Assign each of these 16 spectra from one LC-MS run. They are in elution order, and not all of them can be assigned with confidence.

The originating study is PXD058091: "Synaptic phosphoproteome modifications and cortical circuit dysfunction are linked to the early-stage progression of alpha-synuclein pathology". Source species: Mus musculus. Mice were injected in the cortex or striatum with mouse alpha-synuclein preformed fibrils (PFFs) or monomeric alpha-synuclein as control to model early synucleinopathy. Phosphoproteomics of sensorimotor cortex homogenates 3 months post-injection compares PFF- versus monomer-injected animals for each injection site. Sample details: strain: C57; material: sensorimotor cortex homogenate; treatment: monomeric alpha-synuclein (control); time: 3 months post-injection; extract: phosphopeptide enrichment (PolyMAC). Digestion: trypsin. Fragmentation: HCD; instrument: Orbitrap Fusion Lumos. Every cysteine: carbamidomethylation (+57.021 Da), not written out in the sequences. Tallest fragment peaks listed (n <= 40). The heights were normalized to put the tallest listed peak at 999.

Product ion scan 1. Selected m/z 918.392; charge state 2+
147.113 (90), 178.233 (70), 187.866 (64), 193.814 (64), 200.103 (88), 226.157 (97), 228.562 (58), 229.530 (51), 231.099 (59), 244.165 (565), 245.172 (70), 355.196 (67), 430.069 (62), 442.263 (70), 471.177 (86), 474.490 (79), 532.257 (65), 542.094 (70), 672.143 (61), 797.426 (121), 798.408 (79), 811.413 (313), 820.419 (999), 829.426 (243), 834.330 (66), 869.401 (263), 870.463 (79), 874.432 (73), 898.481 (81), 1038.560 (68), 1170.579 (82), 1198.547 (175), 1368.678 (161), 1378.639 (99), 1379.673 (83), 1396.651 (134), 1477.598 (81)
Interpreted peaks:
mz,ion
147.113,y1+
200.103,b2+
226.157,y2-H2O+
244.165,y2+
442.263,y4+
797.426,b8-H3PO4+
869.401,precursor-H3PO4++
898.481,b9-H3PO4+
Suggested sequence: AQATSRLS(ph)TAS(ph)CPTPK (25%); alternatively AQATS(ph)RLSTAS(ph)CPTPK (15%); alternatively AQAT(ph)SRLSTAS(ph)CPTPK (10%); alternatively AQATSRLST(ph)AS(ph)CPTPK (10%)
The fragments leave the site open.

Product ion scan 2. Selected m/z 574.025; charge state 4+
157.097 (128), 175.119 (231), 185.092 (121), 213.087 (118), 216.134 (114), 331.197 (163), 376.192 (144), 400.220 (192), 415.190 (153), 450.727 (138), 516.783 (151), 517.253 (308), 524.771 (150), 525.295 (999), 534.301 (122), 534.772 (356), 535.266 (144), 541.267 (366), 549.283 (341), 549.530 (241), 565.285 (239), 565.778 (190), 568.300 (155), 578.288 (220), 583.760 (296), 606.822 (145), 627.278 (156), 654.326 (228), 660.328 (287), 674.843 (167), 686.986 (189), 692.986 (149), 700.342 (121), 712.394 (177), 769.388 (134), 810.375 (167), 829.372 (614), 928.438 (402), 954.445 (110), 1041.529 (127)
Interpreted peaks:
mz,ion
175.119,y1+
415.190,y7++
549.530,precursor-H3PO4++++
829.372,y7+
928.438,y8+
954.445,b16++
1041.529,y9+
Suggested sequence: S(ph)LSCRPPM(ox)VKLVCPADNPR (55%); alternatively SLS(ph)CRPPM(ox)VKLVCPADNPR (35%)
The fragments leave the site open.
Protein match: von Willebrand factor (Vwf, Q8CIZ8); Location: 764-782; Protein's organism: Mus musculus

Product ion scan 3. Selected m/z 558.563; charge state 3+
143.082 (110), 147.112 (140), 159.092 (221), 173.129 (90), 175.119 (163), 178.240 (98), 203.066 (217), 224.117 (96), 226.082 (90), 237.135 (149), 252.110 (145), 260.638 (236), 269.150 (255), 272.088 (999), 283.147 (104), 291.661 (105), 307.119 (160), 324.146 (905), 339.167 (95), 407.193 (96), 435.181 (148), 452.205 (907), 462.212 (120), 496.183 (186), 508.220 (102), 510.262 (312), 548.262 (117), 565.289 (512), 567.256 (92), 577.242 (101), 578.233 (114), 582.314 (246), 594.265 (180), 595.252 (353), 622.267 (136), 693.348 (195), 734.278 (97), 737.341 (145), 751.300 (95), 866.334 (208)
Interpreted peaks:
mz,ion
159.092,W immonium
203.066,y2-H3PO4+
283.147,b4++
324.146,b2+
435.181,b3-NH3+
452.205,b3+
548.262,b4-NH3+
565.289,b4+
594.265,b9++
693.348,b5+
Suggested sequence: WHQLQNENHVSS(ph)D (70%); alternatively WHQLQNENHVS(ph)SD (30%)
The fragments leave the site open.
Protein match: Rabphilin-3A (Rph3a, P47708); Location: 669-681; Protein's organism: Mus musculus

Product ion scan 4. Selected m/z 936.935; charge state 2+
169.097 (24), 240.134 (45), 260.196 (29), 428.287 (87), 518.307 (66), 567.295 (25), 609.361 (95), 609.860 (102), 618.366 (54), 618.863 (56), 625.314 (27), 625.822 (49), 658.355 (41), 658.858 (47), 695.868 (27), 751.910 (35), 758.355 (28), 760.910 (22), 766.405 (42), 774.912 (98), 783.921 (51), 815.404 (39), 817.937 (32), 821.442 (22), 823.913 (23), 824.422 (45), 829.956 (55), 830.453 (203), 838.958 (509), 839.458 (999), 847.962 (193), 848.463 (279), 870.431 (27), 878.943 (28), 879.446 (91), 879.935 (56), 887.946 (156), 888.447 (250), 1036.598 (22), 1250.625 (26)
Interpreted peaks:
mz,ion
240.134,b3-H2O+
260.196,y2+
428.287,y4+
518.307,y9-H3PO4++
567.295,y9++
658.355,y11-H3PO4++
658.858,y11-H3PO4++ isotope
758.355,b14-H3PO4++
887.946,precursor-H3PO4++
888.447,precursor-H3PO4++ isotope
Suggested sequence: ASVSDLS(ph)PRERS(ph)PALK (45%); alternatively AS(ph)VSDLSPRERS(ph)PALK (25%); alternatively ASVS(ph)DLSPRERS(ph)PALK (20%)
The fragments leave the site open.
Protein match: Thyroid hormone receptor-associated protein 3 (Thrap3, Q569Z6); Location: 237-252; Protein's organism: Mus musculus

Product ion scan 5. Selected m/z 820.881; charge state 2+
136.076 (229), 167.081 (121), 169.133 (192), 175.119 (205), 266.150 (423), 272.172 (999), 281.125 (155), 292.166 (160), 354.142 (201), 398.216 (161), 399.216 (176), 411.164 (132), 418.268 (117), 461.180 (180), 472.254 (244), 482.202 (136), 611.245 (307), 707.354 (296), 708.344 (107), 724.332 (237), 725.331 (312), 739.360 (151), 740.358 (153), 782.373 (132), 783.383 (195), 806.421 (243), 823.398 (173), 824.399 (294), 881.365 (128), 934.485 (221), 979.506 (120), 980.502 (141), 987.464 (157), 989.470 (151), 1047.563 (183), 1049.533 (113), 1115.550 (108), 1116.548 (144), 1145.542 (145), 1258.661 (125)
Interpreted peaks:
mz,ion
418.268,y4+
707.354,y7+
806.421,y8+
934.485,y9+
1047.563,y10+
1258.661,y12+
Suggested sequence: QSS(ph)PNLQVSSDGTLK (70%); alternatively QS(ph)SPNLQVSSDGTLK (20%)
The fragments leave the site open.
Protein match: Protocadherin gamma-C5 (Pcdhgc5, Q91XW9); Location: 744-758; Protein's organism: Mus musculus

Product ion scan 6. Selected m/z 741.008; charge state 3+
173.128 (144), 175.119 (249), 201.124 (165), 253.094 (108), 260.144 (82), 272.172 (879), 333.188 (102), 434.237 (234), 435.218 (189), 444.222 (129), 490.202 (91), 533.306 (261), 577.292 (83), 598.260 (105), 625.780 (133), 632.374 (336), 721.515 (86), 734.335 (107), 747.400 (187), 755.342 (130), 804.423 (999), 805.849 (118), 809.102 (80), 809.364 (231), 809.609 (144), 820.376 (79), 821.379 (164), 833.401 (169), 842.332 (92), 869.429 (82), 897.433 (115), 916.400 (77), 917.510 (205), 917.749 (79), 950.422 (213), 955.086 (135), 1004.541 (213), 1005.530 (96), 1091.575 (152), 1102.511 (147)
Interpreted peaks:
mz,ion
173.128,a2+
175.119,y1+
201.124,b2+
333.188,y3+
434.237,y4+
533.306,y5+
632.374,y6+
747.400,y7+
804.423,y8+
842.332,b8+
917.510,y9+
1004.541,y10+
1091.575,y11+
Suggested sequence: LSSSKS(ph)GDNSSSSLGDVVTGTR (30%); alternatively LSSS(ph)KSGDNSSSSLGDVVTGTR (30%); alternatively LSS(ph)SKSGDNSSSSLGDVVTGTR (30%)
The fragments leave the site open.
Protein match: Voltage-dependent L-type calcium channel subunit beta-1 (Cacnb1, Q8R3Z5); Location: 181-202; Protein's organism: Mus musculus

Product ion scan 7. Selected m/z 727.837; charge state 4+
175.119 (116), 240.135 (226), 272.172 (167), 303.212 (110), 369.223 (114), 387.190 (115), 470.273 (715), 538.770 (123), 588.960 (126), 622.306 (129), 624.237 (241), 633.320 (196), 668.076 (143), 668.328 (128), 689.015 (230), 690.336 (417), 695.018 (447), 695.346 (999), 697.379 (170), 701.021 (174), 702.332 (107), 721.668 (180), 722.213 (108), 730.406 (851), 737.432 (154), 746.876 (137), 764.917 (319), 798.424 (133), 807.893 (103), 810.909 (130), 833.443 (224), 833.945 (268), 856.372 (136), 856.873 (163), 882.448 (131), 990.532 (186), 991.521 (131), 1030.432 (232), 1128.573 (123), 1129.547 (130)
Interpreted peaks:
mz,ion
240.135,b2-H2O+
387.190,b3+
697.379,y6+
798.424,y7+
1128.573,y10+
Suggested sequence: EKEPTKPLES(ph)PTS(ph)PVSNETTSSFKK (20%); alternatively EKEPTKPLES(ph)PTSPVS(ph)NETTSSFKK (5%)
The fragments leave the site open.

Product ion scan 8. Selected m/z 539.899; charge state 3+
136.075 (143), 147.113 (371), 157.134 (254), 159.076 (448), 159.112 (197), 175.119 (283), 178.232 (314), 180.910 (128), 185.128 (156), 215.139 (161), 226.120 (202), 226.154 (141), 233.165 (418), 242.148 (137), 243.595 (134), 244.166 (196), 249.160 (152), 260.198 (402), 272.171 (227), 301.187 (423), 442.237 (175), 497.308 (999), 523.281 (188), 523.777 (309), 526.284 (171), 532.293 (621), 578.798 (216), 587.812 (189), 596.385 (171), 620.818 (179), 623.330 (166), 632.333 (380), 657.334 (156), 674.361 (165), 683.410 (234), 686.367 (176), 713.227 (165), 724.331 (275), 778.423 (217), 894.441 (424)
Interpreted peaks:
mz,ion
147.113,y1+
159.076,b2+
226.154,y2-H2O+
244.166,y2+
249.160,y5++
301.187,y3+
497.308,y5+
596.385,y6+
683.410,y7+
Suggested sequence: SAAES(ph)IS(ph)ESVPVGPK (90%)
Protein match: Ubiquitin carboxyl-terminal hydrolase 5 (Usp5, P56399); Location: 779-793; Protein's organism: Mus musculus

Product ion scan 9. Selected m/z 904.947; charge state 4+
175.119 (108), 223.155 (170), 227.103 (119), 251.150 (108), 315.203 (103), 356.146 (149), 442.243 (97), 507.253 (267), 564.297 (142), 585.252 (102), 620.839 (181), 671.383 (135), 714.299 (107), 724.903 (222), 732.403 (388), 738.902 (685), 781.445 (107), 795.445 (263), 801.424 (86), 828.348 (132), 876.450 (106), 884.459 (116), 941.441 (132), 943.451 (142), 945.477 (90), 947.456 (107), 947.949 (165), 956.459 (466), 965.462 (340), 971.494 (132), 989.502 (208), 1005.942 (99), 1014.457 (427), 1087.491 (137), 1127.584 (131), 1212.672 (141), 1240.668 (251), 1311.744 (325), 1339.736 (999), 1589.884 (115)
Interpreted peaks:
mz,ion
175.119,y1+
223.155,int. HI-CO
227.103,int. PE
251.150,int. HI
356.146,int. PEE
507.253,y5+
564.297,b11++
585.252,int. PEETQ
620.839,b12++
671.383,b6+
714.299,int. PEETQE
732.403,y7+
738.902,b14++
795.445,b15++
801.424,y8-H3PO4+
965.462,y18-H3PO4++
989.502,y10-H3PO4+
1005.942,y18-NH3++
1014.457,y18++
1087.491,y10+
1127.584,b11+
1212.672,a12+
1240.668,b12+
1311.744,a13+
1339.736,b13+
1589.884,b15+
Suggested sequence: VSIQSRPGSSQLVHIPEETQENISTS(ph)PKSSSAR (85%)
Protein match: Phospholipid phosphatase-related protein type 4 (Plppr4, Q7TME0); Location: 524-556; Protein's organism: Mus musculus

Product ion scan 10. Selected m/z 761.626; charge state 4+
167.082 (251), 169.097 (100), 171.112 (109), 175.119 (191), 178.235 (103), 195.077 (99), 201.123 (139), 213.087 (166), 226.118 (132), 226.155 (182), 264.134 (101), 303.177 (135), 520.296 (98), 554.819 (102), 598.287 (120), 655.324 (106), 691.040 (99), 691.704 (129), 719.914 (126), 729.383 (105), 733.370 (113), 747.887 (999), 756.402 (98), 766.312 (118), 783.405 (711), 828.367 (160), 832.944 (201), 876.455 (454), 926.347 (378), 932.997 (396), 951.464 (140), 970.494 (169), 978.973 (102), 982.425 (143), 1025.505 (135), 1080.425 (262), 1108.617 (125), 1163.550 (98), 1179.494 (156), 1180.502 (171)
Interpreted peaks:
mz,ion
169.097,int. AP
171.112,int. VA
175.119,y1+
201.123,int. LS
226.118,int. QP
303.177,y2+
747.887,y13++
766.312,b6+
783.405,y14++
828.367,b7-H3PO4+
832.944,y15++
876.455,y16++
926.347,b7+
932.997,y17++
951.464,y8-NH3+
1080.425,b9+
1179.494,b10+
1180.502,b10+ isotope
Suggested sequence: RLS(ph)EEACPGVLSVAPTVTQPPGREEQR (90%)
Protein match: A-kinase anchor protein 1, mitochondrial (Akap1, O08715); Location: 53-79; Protein's organism: Mus musculus

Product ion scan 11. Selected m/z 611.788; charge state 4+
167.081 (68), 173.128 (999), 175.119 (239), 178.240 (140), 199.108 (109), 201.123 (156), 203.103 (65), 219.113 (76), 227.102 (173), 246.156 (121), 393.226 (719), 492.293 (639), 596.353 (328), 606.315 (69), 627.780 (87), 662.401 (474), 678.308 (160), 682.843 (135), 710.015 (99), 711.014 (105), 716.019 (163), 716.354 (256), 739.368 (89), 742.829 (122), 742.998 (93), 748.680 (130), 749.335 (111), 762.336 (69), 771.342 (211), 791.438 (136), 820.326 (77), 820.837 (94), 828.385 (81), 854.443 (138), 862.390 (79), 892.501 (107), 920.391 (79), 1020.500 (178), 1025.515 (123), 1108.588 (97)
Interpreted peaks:
mz,ion
173.128,a2+
175.119,y1+
199.108,int. PE-CO
201.123,b2+
219.113,int. FA
227.102,int. PE
246.156,y2+
393.226,y3+
492.293,y4+
662.401,y6+
748.680,y19+++
791.438,y7+
892.501,y8+
920.391,b16++
Suggested sequence: SLPELDRDKS(ph)DSETEGLVFAR (40%); alternatively SLPELDRDKSDS(ph)ETEGLVFAR (40%); alternatively S(ph)LPELDRDKSDSETEGLVFAR (5%)
The fragments leave the site open.
Protein match: Erythrocyte membrane protein band 4.1 like 1 (Epb41l1, E9PV14); Location: 1316-1336; Protein's organism: Mus musculus

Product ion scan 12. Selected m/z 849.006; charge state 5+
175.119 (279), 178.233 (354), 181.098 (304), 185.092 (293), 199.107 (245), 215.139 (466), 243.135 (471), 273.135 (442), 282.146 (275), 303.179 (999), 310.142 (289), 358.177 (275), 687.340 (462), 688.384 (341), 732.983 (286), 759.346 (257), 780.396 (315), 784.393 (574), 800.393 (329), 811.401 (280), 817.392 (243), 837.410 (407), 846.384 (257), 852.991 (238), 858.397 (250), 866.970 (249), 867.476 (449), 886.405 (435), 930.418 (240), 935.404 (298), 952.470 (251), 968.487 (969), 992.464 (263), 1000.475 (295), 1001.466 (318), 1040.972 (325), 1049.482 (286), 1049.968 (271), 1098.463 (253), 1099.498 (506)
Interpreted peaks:
mz,ion
175.119,y1+
215.139,a2+
243.135,b2+
282.146,int. PPS
303.179,y2+
358.177,int. PPY
687.340,y6+
759.346,y13++
968.487,y9+
1049.482,y19-H3PO4++
1098.463,y19++
Suggested sequence: LEAPPSPSLGSGLGSKPLPPYPTEPSS(ph)PERS(ph)PPSPATDQR (20%); alternatively LEAPPSPSLGSGLGSKPLPPYPT(ph)EPSSPERS(ph)PPSPATDQR (15%); alternatively LEAPPSPSLGSGLGSKPLPPYPTEPS(ph)SPERS(ph)PPSPATDQR (10%); alternatively LEAPPS(ph)PSLGSGLGSKPLPPYPTEPSSPERS(ph)PPSPATDQR (5%)
The fragments leave the site open.

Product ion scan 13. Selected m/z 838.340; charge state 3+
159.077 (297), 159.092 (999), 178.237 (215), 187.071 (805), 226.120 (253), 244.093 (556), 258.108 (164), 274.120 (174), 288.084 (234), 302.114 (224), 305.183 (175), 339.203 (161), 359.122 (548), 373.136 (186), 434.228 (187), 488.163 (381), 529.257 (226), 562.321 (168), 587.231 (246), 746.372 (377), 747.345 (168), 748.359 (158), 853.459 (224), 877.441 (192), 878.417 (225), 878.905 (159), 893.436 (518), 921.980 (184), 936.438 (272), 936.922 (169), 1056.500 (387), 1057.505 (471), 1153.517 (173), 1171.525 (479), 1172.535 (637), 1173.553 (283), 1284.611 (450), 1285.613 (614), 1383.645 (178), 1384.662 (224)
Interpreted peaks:
mz,ion
159.077,a2+
159.092,W immonium
187.071,b2+
244.093,b3+
258.108,int. QE
274.120,int. DW-CO
288.084,int. DGD
302.114,int. DW
305.183,y3+
359.122,b4+
373.136,int. DQE
434.228,y4+
488.163,int. DDQE
562.321,y5+
746.372,y7-H3PO4+
878.417,y15-H3PO4++
893.436,y8-H3PO4+
1056.500,y9-H3PO4+
1057.505,y9-H3PO4+ isotope
1171.525,y10-H3PO4+
1172.535,y10-H3PO4+ isotope
1284.611,y11-H3PO4+
1285.613,y11-H3PO4+ isotope
Suggested sequence: ADGDWDDQEVLDYFS(ph)DKESAK (99%)
Protein match: Bcl-2-associated transcription factor 1 (Bclaf1, Q8K019); Location: 369-389; Protein's organism: Mus musculus

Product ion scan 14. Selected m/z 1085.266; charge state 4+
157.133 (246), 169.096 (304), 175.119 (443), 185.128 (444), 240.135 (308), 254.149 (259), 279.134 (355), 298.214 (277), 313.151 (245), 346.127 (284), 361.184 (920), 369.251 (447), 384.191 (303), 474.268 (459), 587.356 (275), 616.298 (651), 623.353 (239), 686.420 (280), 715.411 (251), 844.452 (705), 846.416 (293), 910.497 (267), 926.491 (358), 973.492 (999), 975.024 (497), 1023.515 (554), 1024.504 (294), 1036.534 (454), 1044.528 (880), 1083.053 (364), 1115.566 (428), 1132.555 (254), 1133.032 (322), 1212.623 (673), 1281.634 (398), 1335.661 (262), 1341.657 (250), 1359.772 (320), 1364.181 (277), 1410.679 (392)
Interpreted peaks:
mz,ion
157.133,a2+
169.096,int. PA
175.119,y1+
185.128,b2+
240.135,int. PAA
298.214,b3+
361.184,y3+
369.251,b4+
474.268,y4+
587.356,y5+
715.411,y6+
844.452,y7+
973.492,y8+
1044.528,y9+
1115.566,y10+
1212.623,y11+
1281.634,y12-H3PO4+
1359.772,b14-H2O+
1410.679,y13-H3PO4+
Suggested sequence: IALALNKVDGPDVALKDS(ph)DQVAQSDGEES(ph)PAAEEQLLGER (45%); alternatively IALALNKVDGPDVALKDSDQVAQS(ph)DGEES(ph)PAAEEQLLGER (45%)
The fragments leave the site open.
Protein match: Protein transport protein Sec31A (Sec31a, Q3UPL0); Location: 503-542; Protein's organism: Mus musculus

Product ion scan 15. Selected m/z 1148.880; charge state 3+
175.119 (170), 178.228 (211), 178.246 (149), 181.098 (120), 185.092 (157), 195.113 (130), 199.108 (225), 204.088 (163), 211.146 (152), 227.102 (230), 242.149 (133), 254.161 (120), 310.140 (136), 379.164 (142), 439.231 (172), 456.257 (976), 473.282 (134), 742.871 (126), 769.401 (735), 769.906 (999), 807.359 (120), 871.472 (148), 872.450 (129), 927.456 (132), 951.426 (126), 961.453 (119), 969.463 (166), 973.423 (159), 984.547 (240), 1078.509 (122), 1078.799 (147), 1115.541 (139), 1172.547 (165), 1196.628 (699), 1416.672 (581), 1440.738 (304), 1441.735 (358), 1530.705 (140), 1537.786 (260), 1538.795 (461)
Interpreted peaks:
mz,ion
175.119,y1+
242.149,b2+
439.231,y4-NH3+
456.257,y4+
769.401,y14++
769.906,y14++ isotope
871.472,y8+
973.423,b8+
984.547,y9+
1196.628,y11+
1440.738,y13+
1441.735,y13+ isotope
1537.786,y14+
1538.795,y14+ isotope
Suggested sequence: LQCDVEDIIT(ph)PEPETSPPFPDLSSQLPPSR (50%); alternatively LQCDVEDIITPEPETS(ph)PPFPDLSSQLPPSR (30%)
The fragments leave the site open.
Protein match: Syntaxin-binding protein 5-like (Stxbp5l, Q5DQR4); Location: 558-587; Protein's organism: Mus musculus

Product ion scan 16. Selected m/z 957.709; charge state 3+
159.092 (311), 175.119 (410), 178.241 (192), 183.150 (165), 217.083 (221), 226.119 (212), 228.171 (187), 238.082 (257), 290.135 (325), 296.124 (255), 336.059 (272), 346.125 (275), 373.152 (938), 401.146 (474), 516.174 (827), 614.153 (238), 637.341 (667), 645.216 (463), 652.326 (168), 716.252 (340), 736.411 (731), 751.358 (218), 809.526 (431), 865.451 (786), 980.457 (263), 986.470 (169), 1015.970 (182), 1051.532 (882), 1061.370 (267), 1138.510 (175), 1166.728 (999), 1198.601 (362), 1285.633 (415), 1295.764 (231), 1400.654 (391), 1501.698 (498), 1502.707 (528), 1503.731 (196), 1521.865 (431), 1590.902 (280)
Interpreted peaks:
mz,ion
159.092,W immonium
175.119,y1+
217.083,int. SE
336.059,b3-H3PO4+
346.125,int. SEE
614.153,b5-H3PO4+
637.341,y5+
736.411,y6+
751.358,y12++
865.451,y7+
980.457,y16++
1015.970,y17++
1051.532,y8+
1198.601,y9+
1285.633,y10+
1400.654,y11+
1501.698,y12+
1502.707,y12+ isotope
Suggested sequence: (ac)-S(ph)GS(ph)YDEASEEITDSFWEVGNYKR (80%); alternatively (ac)-S(ph)GSY(ph)DEASEEITDSFWEVGNYKR (10%); alternatively (ac)-SGS(ph)Y(ph)DEASEEITDSFWEVGNYKR (10%)
The fragments leave the site open.
Protein match: Protein kinase C and casein kinase substrate in neurons protein 1 (Pacsin1, Q61644); Location: 2-24; Protein's organism: Mus musculus